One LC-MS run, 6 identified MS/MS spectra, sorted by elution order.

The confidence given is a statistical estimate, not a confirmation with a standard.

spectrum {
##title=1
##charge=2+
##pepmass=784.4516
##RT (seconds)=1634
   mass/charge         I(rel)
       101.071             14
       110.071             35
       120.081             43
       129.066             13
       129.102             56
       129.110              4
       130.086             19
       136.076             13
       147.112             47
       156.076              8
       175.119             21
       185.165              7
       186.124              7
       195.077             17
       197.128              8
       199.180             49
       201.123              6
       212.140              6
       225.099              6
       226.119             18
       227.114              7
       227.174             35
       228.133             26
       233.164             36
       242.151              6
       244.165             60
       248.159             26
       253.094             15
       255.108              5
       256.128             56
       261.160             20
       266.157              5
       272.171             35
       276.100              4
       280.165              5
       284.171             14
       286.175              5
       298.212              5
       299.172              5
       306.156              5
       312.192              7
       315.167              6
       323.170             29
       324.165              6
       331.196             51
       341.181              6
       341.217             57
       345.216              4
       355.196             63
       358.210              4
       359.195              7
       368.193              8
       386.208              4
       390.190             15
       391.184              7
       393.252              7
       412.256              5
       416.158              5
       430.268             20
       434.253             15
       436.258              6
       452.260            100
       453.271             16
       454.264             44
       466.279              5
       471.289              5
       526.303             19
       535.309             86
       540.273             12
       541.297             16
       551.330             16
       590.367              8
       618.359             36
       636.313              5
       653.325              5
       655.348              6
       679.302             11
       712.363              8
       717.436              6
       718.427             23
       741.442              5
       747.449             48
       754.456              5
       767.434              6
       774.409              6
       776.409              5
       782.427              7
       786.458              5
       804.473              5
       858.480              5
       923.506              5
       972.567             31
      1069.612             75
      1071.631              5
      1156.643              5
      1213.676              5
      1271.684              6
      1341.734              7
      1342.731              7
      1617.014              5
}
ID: LLAGGSPPQPVVPAHK - 99%
Fragment annotation:
Q immonium	101.071
H immonium	110.071
y(1)-H2O	129.102
y(1)-NH3	130.086
y(1)	147.112
a(2)	199.180
b(2)	227.174
LAG internal	242.151
y(2)	284.171
b(3)	298.212
LAGG internal	299.172
PAH internal	306.156
PPQ internal	323.170
b(5)	412.256
y(4)-H2O	434.253
y(4)	452.260
y(10)^2	535.309
y(5)	551.330
PPQPVV internal	618.359
y(7)	747.449
y(8)-NH3	858.480
y(9)	972.567
y(10)	1069.612
y(11)	1156.643
y(14)	1341.734
y(14) 13C	1342.731

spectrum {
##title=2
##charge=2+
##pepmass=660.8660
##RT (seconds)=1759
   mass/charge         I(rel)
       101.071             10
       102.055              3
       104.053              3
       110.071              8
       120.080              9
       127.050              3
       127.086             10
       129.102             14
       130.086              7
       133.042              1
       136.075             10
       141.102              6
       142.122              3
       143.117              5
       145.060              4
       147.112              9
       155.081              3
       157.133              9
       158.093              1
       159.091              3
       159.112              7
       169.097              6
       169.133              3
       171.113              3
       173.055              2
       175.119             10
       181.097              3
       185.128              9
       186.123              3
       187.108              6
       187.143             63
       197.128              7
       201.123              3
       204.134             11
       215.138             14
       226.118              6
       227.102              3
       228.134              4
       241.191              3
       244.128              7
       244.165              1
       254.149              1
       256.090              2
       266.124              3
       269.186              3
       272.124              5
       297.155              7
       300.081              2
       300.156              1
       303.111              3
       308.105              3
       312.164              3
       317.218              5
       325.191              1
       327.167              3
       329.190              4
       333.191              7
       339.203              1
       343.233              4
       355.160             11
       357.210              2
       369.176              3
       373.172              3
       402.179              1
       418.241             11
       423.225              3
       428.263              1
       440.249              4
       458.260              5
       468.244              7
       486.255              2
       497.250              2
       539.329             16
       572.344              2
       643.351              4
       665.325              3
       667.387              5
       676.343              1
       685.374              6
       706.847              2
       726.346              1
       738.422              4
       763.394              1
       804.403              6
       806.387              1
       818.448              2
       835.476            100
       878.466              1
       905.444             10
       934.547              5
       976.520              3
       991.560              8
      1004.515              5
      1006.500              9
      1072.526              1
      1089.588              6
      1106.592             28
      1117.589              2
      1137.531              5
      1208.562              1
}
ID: TLN[Deamidated]GVPAQPLGPR - 99%
Fragment annotation:
Q immonium	101.071
GP-CO internal	127.086
PA-CO internal	141.102
LG-CO internal	143.117
N[Deamidated]G-CO internal	145.060
GP internal	155.081
y(1)-NH3	158.093
PA internal	169.097
LG internal	171.113
N[Deamidated]G internal	173.055
y(1)	175.119
a(2)	187.143
b(2)-H2O	197.128
b(2)	215.138
QP internal	226.118
GVP internal	254.149
N[Deamidated]GV internal	272.124
PAQ internal	297.155
y(3)-NH3	312.164
y(3)	329.190
QPL internal	339.203
b(4)-H2O	369.176
y(8)^2	418.241
a(5)	458.260
b(5)-H2O	468.244
b(5)	486.255
y(5)	539.329
y(6)	667.387
y(7)	738.422
y(8)-NH3	818.448
y(8)	835.476
y(9)	934.547
y(10)	991.560
y(11)	1106.592

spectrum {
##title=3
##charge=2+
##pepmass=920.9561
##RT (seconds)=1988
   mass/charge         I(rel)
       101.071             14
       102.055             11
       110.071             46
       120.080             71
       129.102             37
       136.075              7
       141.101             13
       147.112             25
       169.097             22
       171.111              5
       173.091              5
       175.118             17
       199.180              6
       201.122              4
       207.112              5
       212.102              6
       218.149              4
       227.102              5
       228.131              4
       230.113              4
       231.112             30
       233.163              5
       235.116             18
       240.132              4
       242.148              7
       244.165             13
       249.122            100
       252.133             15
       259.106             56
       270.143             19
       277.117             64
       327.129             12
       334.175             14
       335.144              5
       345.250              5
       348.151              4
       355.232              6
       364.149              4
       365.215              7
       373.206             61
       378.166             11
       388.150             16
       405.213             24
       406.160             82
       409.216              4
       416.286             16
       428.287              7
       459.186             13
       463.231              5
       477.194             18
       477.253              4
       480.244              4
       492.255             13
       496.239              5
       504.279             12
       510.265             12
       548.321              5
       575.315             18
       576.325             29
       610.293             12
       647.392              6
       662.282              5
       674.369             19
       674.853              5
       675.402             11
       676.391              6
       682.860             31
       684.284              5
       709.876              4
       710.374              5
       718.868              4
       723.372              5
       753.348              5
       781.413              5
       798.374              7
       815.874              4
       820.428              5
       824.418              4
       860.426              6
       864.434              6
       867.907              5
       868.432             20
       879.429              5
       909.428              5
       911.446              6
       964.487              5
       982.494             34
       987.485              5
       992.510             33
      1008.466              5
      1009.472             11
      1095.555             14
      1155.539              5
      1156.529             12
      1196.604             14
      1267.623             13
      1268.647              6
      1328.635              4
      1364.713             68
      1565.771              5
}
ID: [Acetyl]-SFEAPATINSASLHPEK - 99%
Fragment annotation:
a(1)	102.055
H immonium	110.071
F immonium	120.080
y(1)-H2O	129.102
AP-CO internal	141.101
y(1)	147.112
AP internal	169.097
AT internal	173.091
SL internal	201.122
PE internal	227.102
IN internal	228.131
HP internal	235.116
APA internal	240.132
a(2)	249.122
PAT-H2O internal	252.133
b(2)-H2O	259.106
PAT internal	270.143
b(2)	277.117
FEA internal	348.151
y(3)	373.206
a(3)	378.166
b(3)-H2O	388.150
b(3)	406.160
ASLH internal	409.216
b(4)-H2O	459.186
b(4)	477.194
y(4)-H2O	492.255
y(4)	510.265
y(13)^2	682.860
y(14)-NH3^2	709.876
y(6)	710.374
y(7)	781.413
y(9)-H2O	964.487
y(9)	982.494
y(11)	1196.604
y(13)	1364.713
b(15)	1565.771

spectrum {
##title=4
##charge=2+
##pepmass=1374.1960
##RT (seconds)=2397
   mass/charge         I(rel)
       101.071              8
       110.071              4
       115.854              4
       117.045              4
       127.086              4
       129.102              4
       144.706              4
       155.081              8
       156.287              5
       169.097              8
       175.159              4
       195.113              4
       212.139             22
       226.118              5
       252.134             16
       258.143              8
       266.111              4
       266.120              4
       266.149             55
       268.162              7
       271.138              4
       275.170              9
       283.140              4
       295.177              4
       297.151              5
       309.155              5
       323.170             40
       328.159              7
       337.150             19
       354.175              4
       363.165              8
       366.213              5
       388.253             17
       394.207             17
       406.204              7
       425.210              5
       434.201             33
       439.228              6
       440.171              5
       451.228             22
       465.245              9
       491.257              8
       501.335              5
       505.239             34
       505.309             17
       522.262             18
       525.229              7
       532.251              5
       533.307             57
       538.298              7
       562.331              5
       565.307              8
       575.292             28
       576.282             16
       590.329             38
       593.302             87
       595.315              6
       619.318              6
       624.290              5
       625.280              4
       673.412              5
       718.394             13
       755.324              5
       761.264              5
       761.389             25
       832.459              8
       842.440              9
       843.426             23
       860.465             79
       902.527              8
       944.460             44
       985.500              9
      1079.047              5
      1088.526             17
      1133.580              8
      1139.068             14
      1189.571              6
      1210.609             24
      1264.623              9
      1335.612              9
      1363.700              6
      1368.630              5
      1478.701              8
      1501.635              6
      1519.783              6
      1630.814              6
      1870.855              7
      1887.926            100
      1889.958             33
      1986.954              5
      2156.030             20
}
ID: AAQGPPAPAVPPNTDVMAC[Carbamidomethyl]TQTALLQK - 99%
Fragment annotation:
Q immonium	101.071
GP-CO internal	127.086
y(1)-H2O	129.102
GP internal	155.081
PA internal	169.097
PP internal	195.113
GPP internal	252.134
y(2)-NH3	258.143
PPA internal	266.149
PAV internal	268.162
b(3)	271.138
y(2)	275.170
QGP internal	283.140
PPN internal	309.155
GPPA internal	323.170
b(4)	328.159
AQGP internal	354.175
y(3)	388.253
b(5)	425.210
y(4)	501.335
b(6)-NH3	505.239
b(6)	522.262
PPNTD internal	525.229
PPAPAV internal	533.307
a(7)	565.307
b(7)-H2O	575.292
b(7)-NH3	576.282
b(7)	593.302
PPNTDV internal	624.290
y(6)	673.412
b(9)	761.389
a(10)	832.459
b(10)-H2O	842.440
b(10)-NH3	843.426
b(10)	860.465
y(8)	902.527
y(17)^2	944.460
y(10)	1133.580
y(23)^2	1210.609
y(11)	1264.623
y(12)	1363.700
y(13)	1478.701
y(17)	1887.926
y(18)	1986.954

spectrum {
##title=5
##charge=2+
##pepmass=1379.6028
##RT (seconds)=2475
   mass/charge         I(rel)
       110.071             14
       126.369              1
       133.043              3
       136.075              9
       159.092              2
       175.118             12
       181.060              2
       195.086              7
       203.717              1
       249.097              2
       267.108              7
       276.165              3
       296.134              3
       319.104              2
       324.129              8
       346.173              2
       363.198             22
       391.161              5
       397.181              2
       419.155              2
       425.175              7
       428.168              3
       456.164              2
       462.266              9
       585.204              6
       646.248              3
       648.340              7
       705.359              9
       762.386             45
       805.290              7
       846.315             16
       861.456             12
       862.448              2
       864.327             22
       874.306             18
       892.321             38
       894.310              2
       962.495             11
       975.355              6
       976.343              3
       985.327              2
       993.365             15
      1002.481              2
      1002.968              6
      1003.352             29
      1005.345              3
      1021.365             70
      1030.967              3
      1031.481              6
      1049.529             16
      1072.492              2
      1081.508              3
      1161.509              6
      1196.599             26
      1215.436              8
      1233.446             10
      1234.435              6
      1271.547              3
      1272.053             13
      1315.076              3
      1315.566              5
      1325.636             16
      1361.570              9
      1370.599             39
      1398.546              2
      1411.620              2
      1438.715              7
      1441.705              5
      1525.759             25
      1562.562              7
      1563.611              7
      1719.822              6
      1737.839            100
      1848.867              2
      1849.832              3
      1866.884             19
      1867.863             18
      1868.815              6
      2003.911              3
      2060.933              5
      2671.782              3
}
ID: ESGYC[Carbamidomethyl]TGHEPDSLEFSTVGGWVSTR - 99%
Fragment annotation:
H immonium	110.071
C(cam) immonium	133.043
Y immonium	136.075
W immonium	159.092
y(1)	175.118
GH internal	195.086
HE-H2O internal	249.097
HE internal	267.108
y(2)	276.165
TGH internal	296.134
C[Carbamidomethyl]TG internal	319.104
GHE internal	324.129
y(3)-NH3	346.173
y(3)	363.198
b(4)-H2O	419.155
TGHE internal	425.175
C[Carbamidomethyl]TGH internal	456.164
y(4)	462.266
y(5)	648.340
y(6)	705.359
y(7)	762.386
b(15)-H2O^2	846.315
y(8)	861.456
a(8)	864.327
b(8)-H2O	874.306
b(8)	892.321
y(9)	962.495
a(9)	993.365
y(18)^2	1002.481
b(9)-H2O	1003.352
b(9)	1021.365
y(19)^2	1030.967
y(10)	1049.529
y(20)-H2O^2	1072.492
y(20)^2	1081.508
y(21)^2	1161.509
y(11)	1196.599
b(11)-H2O	1215.436
b(11)	1233.446
y(23)^2	1271.547
y(24)^2	1315.076
y(12)	1325.636
precursor-H2O^2	1370.599
y(13)	1438.715
y(14)	1525.759
y(16)-H2O	1719.822
y(16)	1737.839
y(17)-H2O	1848.867
y(17)-NH3	1849.832
y(17)	1866.884
y(18)	2003.911
y(19)	2060.933

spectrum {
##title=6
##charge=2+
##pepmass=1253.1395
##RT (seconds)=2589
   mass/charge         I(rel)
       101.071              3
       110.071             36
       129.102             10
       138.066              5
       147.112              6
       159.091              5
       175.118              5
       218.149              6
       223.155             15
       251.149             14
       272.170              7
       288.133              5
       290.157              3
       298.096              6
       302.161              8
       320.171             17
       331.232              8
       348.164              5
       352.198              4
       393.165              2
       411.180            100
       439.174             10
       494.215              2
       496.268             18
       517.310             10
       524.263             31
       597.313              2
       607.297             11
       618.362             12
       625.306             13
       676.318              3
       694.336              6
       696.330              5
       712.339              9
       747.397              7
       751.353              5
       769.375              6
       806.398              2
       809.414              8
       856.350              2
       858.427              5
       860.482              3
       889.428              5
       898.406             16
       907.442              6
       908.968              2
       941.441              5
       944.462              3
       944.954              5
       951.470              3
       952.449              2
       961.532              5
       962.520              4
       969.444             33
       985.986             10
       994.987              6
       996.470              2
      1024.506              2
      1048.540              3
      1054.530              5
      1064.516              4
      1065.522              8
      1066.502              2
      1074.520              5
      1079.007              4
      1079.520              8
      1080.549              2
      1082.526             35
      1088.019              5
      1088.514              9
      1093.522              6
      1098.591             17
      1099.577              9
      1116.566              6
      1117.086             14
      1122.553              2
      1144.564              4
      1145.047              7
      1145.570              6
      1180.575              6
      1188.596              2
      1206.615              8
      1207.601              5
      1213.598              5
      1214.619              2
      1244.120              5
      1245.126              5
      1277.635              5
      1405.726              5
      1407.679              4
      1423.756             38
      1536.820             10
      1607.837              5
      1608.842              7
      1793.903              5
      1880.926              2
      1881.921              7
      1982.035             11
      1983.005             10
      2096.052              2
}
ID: LC[Carbamidomethyl]HITSGEALPLDHTLETWIAK - 99%
Fragment annotation:
H immonium	110.071
y(1)-H2O	129.102
y(1)	147.112
W immonium	159.091
y(2)	218.149
HI-CO internal	223.155
HI internal	251.149
TW internal	288.133
C[Carbamidomethyl]H internal	298.096
y(3)	331.232
HIT internal	352.198
b(3)-H2O	393.165
b(3)	411.180
a(4)	496.268
y(4)	517.310
b(4)	524.263
a(5)	597.313
b(5)-H2O	607.297
y(5)	618.362
b(5)	625.306
b(6)-H2O	694.336
b(6)	712.339
y(6)	747.397
b(7)-H2O	751.353
y(7)	860.482
b(8)	898.406
a(9)	941.441
b(17)^2	944.462
y(8)	961.532
b(9)	969.444
b(18)-H2O^2	985.986
b(18)^2	994.987
a(10)	1054.530
b(10)-H2O	1064.516
b(19)-H2O^2	1079.007
b(10)	1082.526
b(19)^2	1088.019
b(19)^2 13C	1088.514
y(9)	1098.591
y(20)^2	1116.566
b(20)^2	1144.564
y(10)	1213.598
precursor-H2O^2	1244.120
y(12)-H2O	1405.726
b(13)	1407.679
y(12)	1423.756
y(13)	1536.820
y(18)	1982.035

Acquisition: Organism: Homo sapiens. Cells lysed in 8 M urea with iodoacetamide, sequential Lys-C/trypsin in-solution digestion, C18 Sep-Pak cleanup, 24 reversed-phase peptide fractions, LC-MS/MS on Q Exactive, Mascot search against Swiss-Prot. Recorded for this sample: run type: fraction series; strain: HCCLM3; material: cells; health: hepatocellular carcinoma; method: Q Exactive, data-dependent LC-MS/MS. Frag. method: HCD.